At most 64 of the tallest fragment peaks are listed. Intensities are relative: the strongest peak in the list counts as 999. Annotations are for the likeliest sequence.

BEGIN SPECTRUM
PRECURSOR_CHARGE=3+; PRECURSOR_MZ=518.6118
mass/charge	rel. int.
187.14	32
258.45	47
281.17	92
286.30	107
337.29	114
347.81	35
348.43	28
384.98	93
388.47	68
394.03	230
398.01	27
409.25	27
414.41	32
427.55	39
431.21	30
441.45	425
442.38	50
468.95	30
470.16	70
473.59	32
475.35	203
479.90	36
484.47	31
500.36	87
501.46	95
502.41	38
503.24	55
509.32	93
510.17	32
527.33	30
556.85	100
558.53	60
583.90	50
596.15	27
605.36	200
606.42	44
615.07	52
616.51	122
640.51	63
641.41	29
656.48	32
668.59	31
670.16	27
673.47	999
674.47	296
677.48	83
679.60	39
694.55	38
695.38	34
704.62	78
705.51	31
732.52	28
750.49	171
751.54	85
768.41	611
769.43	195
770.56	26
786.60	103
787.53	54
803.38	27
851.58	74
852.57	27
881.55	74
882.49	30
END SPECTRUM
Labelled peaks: y3 (388.47), y4 (501.46), y5 (616.51), y6 (673.47), y6++ (337.29), y7 (786.60), y7++ (394.03), y8++ (475.35), y9++ (556.85), y11++ (677.48), b5 (605.36), b6 (768.41), b7 (881.55), b7++ (441.45), b9++ (527.33), b10++ (583.90), b6-H2O (750.49), b6++ or y7-H2O++ (384.98), y4 iso1 (502.41), b5 iso1 (606.42), y6 iso1 (674.47), b6-H2O iso1 (751.54), b6 iso1 (769.43), y7 iso1 (787.53), b7 iso1 (882.49)
ID: AEQIYYIGDLIQK
Confidence: very high
Also possible: n/a
Mods: none
Elemental formula: C72H112N16O22
Monoisotopic mass: 1552.8137 Da
Intensity explained: 72%
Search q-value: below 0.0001
Residues whose order the peaks leave open: A1-E2, Q3-I4, I11-K13

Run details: The proteins had been digested by trypsin. Fragment m/z values are accurate only to about 0.5.